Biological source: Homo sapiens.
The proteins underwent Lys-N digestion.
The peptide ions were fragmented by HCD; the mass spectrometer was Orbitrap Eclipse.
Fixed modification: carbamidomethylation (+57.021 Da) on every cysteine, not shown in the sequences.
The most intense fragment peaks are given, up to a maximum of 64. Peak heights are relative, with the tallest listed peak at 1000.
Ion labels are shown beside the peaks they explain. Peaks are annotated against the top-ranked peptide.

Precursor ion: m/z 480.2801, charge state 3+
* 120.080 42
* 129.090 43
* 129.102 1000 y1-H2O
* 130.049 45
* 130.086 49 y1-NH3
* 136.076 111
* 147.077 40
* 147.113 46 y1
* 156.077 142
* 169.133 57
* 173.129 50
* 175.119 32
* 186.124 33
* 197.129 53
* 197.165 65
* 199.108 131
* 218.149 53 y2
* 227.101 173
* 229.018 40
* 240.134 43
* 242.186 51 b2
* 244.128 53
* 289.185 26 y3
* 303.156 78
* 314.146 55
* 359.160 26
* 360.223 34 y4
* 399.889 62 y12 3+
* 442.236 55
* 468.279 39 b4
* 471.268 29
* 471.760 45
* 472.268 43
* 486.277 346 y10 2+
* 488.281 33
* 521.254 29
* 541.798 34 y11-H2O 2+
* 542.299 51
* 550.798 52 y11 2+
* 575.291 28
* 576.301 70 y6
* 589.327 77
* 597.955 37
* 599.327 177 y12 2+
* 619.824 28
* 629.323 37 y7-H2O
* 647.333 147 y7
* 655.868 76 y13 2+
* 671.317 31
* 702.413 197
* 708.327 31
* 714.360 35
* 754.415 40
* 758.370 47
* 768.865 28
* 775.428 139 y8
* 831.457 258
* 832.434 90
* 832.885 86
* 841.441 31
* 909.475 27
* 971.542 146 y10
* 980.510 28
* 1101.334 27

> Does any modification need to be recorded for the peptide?
No.

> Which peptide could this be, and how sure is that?
1. KLPEPVKASEAAAK 0.99